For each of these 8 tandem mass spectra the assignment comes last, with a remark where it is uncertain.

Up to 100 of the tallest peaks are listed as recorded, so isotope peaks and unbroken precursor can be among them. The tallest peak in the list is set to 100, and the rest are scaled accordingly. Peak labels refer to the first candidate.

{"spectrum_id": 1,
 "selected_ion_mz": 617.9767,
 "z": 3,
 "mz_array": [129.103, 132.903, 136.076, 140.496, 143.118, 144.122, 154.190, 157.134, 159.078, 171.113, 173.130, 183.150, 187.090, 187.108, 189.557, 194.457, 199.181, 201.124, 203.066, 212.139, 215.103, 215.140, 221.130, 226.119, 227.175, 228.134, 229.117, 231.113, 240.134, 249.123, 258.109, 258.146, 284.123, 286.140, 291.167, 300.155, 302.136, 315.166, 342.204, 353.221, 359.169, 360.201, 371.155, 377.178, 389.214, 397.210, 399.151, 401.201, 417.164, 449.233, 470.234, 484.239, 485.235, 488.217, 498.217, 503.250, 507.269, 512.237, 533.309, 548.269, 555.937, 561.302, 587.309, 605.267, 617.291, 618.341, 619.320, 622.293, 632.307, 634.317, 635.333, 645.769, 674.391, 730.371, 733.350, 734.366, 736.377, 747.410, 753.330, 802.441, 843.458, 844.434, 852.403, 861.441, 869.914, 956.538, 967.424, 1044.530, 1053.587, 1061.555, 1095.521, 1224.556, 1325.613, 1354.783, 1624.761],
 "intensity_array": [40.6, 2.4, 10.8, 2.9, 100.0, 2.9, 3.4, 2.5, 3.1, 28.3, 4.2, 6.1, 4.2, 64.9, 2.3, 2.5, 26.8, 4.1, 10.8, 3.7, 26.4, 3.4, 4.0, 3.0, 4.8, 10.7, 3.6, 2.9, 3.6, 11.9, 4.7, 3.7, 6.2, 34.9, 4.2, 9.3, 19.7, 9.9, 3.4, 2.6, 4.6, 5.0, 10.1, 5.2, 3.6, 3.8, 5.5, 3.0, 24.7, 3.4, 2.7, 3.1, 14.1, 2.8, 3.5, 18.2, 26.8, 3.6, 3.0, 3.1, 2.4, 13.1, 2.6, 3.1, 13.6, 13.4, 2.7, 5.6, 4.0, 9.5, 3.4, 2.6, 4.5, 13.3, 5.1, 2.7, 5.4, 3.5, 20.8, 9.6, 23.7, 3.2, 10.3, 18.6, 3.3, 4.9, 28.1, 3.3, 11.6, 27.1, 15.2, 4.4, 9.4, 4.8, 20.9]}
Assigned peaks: 967.424 y8, 199.181 a2, 507.269 y4, 1624.761 y14, 753.330 y6, 1095.521 y9, 852.403 y7, 1325.613 y11, 300.155 IDA internal, 622.293 y5, 377.178 y6++, 360.201 y3, 227.175 b2, 1224.556 y10, 342.204 b3, 605.267 y5-NH3, 548.269 y9++, 401.201 DAIT internal
Rank 1: IIDAITEKDVMDFANR via the M+1 peak (90%)

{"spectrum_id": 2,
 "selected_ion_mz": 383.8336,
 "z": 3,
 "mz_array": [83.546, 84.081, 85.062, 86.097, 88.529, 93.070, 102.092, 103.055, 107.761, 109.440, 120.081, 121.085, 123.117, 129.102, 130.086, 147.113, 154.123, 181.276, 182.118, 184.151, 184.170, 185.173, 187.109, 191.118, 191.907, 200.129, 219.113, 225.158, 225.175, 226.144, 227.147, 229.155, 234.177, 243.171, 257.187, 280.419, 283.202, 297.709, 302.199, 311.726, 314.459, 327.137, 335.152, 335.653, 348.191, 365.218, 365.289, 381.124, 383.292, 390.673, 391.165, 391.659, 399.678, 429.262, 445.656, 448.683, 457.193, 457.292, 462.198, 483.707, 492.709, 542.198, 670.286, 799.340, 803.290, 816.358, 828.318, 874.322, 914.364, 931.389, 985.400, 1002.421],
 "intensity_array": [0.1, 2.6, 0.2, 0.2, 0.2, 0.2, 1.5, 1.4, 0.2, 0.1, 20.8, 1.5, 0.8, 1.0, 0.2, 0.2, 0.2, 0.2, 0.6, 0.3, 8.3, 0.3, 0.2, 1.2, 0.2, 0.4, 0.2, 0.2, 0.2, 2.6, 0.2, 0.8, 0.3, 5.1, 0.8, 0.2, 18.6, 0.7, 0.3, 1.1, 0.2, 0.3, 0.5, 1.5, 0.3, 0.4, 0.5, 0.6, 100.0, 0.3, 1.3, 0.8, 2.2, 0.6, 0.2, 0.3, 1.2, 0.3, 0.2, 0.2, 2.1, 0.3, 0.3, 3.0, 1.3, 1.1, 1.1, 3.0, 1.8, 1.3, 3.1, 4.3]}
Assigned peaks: 120.081 Imm-F, 243.171 y2-NH3, 1002.421 y8, 985.400 y8-NH3, 84.081 Imm-K-NH3, 399.678 y6-H2O++, 492.709 y8-H2O++, 914.364 y7-NH3, 121.085 Imm-F M+1, 931.389 y7, 191.118 a2, 457.193 y7-H2O++, 816.358 y6, 129.102 y1-H2O, 130.086 y1-NH3, 147.113 y1, 219.113 b2, 86.097 Imm-L/I
Rank 1: FADENFQLK plus a calcium ion in place of two protons (+37.947 Da), site not determined (90%)

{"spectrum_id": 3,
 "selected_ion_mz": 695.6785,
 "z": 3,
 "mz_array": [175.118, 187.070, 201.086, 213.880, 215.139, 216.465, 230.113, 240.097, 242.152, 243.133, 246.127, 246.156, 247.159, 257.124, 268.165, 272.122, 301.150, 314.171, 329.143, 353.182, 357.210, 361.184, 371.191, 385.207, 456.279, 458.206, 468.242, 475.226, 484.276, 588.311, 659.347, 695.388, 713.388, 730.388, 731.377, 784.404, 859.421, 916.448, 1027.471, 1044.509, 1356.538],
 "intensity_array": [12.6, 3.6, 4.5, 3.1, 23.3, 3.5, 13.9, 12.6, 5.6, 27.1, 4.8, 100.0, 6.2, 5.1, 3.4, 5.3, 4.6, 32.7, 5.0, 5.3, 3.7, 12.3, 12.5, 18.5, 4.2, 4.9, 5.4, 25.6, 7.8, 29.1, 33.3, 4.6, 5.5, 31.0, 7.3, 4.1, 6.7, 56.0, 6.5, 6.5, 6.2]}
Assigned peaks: 246.156 y2, 916.448 y9, 659.347 y6, 314.171 b3, 730.388 y7, 588.311 y5, 243.133 b2, 475.226 y4, 215.139 a2, 385.207 b4, 230.113 TQ internal, 175.118 y1, 371.191 EAAV internal, 361.184 y3, 484.276 b5, 859.421 y8, 1044.509 y10, 1027.471 y10-NH3, 247.159 y2 M+1, 242.152 AAV internal, 713.388 b7, 272.122 EAA internal, 257.124 QQ internal, 329.143 QAE internal, 458.206 y4-NH3, 301.150 TQA internal, 201.086 EA internal, 456.279 a5, 187.070 GE internal
Rank 1: LEAAVTQAEQQGEAALNDAR (75%)

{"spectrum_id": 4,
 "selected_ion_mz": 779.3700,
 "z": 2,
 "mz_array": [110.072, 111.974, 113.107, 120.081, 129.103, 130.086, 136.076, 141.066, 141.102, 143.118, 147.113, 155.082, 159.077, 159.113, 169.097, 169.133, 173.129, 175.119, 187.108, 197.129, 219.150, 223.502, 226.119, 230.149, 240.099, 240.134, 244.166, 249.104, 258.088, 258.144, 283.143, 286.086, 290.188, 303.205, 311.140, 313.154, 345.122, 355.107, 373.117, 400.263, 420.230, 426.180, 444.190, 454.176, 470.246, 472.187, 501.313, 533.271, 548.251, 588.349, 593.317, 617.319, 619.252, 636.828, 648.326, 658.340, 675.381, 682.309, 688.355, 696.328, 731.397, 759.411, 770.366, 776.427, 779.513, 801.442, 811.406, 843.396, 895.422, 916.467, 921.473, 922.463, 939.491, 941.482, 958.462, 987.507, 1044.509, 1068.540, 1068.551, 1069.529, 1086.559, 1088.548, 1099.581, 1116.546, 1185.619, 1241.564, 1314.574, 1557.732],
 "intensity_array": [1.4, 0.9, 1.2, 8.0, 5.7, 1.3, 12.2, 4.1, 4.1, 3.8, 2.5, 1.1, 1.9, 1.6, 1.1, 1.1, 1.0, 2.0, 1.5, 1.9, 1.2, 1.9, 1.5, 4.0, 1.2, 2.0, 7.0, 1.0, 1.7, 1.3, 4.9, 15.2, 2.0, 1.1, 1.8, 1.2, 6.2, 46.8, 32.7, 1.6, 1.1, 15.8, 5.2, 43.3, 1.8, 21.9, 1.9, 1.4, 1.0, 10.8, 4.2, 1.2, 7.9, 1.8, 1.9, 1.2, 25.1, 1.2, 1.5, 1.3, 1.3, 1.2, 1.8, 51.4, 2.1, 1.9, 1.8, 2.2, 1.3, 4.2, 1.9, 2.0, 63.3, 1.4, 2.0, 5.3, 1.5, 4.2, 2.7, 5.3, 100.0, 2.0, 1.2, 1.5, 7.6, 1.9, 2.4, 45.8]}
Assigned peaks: 1086.559 y9, 939.491 y8, 776.427 y7, 355.107 b4-H2O, 1557.732 prec, 454.176 b5-H2O, 373.117 b4, 675.381 y6, 472.187 b5, 286.086 b3, 136.076 Imm-Y, 588.349 y5, 120.081 Imm-F, 619.252 b6, 1185.619 y10, 244.166 y2, 345.122 a4, 129.103 y1-H2O, 1069.529 y9-NH3, 444.190 a5, 283.143 FY-CO internal, 593.317 y10++, 141.066 AS-H2O internal, 1068.551 y9-H2O, 147.113 y1, 1314.574 b12, 922.463 y8-NH3, 240.134 ASV-H2O internal, 501.313 y4, 159.077 AS internal, 921.473 y8-H2O, 470.246 y8++, 311.140 FY internal, 770.366 prec-H2O++, 636.828 y11++, 258.088 a3, 159.113 SV-CO internal, 400.263 y3, 187.108 SV internal, 258.144 ASV internal, 130.086 y1-NH3, 759.411 y7-NH3, 658.340 y6-NH3, 169.097 SV-H2O internal
Rank 1: C(+39.99)AASVFYTSSTRPK (70%)

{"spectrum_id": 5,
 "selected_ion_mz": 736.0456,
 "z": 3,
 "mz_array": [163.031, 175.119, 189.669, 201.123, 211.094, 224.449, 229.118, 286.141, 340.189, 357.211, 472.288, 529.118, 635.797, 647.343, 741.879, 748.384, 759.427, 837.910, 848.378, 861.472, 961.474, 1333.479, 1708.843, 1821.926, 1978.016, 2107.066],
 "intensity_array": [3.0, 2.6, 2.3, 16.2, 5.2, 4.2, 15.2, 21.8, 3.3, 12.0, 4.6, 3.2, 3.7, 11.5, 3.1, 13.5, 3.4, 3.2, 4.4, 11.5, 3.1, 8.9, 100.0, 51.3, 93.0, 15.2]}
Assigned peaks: 1708.843 y17, 1978.016 y20, 1821.926 y18, 286.141 b3, 201.123 a2, 229.118 b2, 2107.066 y21, 748.384 y7, 861.472 y8, 647.343 y6, 635.797 y13++, 340.189 LPE internal, 741.879 y15++, 175.119 y1
Rank 1: VEGVLPELVGGSADLTGSNLTR with a sodium ion in place of a proton (+21.982 Da) (unlocalised) (90%)

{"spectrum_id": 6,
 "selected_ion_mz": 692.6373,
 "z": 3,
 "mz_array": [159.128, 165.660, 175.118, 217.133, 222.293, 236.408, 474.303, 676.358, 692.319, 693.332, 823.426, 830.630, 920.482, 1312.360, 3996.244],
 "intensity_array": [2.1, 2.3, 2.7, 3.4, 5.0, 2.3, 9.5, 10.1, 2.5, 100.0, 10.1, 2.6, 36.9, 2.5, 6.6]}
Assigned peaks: 920.482 y8, 823.426 y7, 676.358 y6, 474.303 y4, 175.118 y1
Rank 1: DEN(+0.98)GVEGC(+57.02)FFPFSDLSVR (90%)

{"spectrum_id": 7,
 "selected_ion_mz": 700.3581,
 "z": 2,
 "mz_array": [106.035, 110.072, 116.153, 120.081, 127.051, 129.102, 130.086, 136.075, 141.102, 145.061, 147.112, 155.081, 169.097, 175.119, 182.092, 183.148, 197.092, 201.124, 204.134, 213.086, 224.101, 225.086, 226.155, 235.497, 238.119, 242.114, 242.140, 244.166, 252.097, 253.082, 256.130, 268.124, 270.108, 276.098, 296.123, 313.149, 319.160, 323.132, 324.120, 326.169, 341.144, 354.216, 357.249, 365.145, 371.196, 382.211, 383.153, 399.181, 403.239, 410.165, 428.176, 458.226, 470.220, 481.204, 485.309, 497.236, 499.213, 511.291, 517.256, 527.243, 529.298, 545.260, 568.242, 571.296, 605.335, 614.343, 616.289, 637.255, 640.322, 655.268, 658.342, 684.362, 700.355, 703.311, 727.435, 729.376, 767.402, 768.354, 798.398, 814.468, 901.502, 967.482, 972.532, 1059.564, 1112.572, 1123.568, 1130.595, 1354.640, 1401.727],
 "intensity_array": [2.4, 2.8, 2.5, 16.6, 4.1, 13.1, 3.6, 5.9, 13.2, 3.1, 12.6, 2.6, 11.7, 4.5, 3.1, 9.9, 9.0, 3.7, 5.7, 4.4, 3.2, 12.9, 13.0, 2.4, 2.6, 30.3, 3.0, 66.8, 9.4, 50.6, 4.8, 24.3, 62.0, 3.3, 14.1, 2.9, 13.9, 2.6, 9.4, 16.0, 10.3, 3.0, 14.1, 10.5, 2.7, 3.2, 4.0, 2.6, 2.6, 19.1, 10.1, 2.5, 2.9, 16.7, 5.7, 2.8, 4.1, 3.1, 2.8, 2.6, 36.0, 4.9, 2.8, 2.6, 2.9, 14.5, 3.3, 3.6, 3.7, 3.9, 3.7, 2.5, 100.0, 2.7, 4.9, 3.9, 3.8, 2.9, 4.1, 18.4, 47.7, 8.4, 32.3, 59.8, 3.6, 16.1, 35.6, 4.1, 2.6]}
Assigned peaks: 700.355 prec++, 244.166 y2, 270.108 b2, 1059.564 y10, 901.502 y8, 1130.595 y11, 972.532 y9, 242.114 a2, 410.165 b4-H2O, 814.468 y7, 481.204 b5-H2O, 614.343 y5, 357.249 y3, 141.102 PA-CO internal, 129.102 y1-H2O, 226.155 y2-H2O, 147.112 y1, 169.097 PA internal, 341.144 b3, 428.176 b4, 252.097 b2-H2O, 485.309 y4, 727.435 y6, 256.130 PAS internal, 499.213 b5, 655.268 b7-H2O, 201.124 SL internal, 130.086 y1-NH3, 145.061 a1, 768.354 b8-H2O, 605.335 y12-H2O++, 313.149 a3, 568.242 b6-H2O, 323.132 b3-H2O, 238.119 PAS-H2O internal, 458.226 SLEQ internal
Rank 1: D(+57.02)PASASSLEQLPK (30%); or (+57.02)-DPASASSLEQLPK (25%)

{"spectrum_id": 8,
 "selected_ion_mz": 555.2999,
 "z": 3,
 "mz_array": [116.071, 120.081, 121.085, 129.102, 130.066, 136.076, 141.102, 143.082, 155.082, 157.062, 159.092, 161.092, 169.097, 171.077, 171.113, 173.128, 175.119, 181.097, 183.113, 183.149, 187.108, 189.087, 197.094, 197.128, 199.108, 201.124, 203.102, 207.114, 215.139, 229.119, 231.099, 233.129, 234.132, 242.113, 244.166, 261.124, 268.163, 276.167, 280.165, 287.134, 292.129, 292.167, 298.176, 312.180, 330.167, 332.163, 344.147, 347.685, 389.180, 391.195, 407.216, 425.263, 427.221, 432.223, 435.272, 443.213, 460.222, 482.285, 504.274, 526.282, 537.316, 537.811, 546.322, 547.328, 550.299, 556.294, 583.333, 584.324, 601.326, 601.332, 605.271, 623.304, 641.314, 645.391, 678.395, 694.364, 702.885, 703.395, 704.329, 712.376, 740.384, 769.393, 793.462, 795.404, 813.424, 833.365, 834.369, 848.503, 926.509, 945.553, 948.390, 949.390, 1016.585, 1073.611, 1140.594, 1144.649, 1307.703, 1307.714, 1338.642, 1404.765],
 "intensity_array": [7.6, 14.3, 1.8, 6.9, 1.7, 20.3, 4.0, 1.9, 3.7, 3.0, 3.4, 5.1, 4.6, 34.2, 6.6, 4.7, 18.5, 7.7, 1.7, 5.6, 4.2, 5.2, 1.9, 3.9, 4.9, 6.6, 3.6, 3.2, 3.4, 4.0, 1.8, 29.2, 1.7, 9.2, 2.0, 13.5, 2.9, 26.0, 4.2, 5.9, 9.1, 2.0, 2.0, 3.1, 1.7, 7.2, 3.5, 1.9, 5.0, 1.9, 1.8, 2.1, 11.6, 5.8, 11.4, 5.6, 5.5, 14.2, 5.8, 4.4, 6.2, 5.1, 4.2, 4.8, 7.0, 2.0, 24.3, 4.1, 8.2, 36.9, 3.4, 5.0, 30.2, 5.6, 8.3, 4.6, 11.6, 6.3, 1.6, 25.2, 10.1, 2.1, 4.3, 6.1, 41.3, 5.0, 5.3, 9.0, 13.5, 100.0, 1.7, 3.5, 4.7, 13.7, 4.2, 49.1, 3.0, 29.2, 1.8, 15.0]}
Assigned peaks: 945.553 y8, 1144.649 y11, 171.077 b2-H2O, 1307.714 y12, 233.129 PY-CO internal, 136.076 Imm-Y, 175.119 y1, 1404.765 y13, 120.081 Imm-F, 1073.611 y10, 261.124 PY internal, 702.885 y13++, 435.272 y3, 242.113 b3-H2O, 292.129 YAG internal, 848.503 y7, 678.395 y5, 332.163 APY internal, 550.299 y4, 171.113 GL internal, 460.222 PYAGA internal, 189.087 b2, 161.092 a2, 389.180 PYAG internal, 1016.585 y9, 169.097 AP internal, 141.102 AP-CO internal, 155.082 PG internal, 121.085 Imm-F M+1, 234.132 PY-CO internal M+1
Rank 1: STAPYAGAPGLKDFLR (99%)

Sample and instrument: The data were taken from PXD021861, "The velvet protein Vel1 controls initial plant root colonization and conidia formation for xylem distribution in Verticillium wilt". The sample comes from Verticillium dahliae JR2. Protease: trypsin. The instrument used was Q Exactive HF. Fragments with a clear isotope pattern were recalculated as singly charged ions.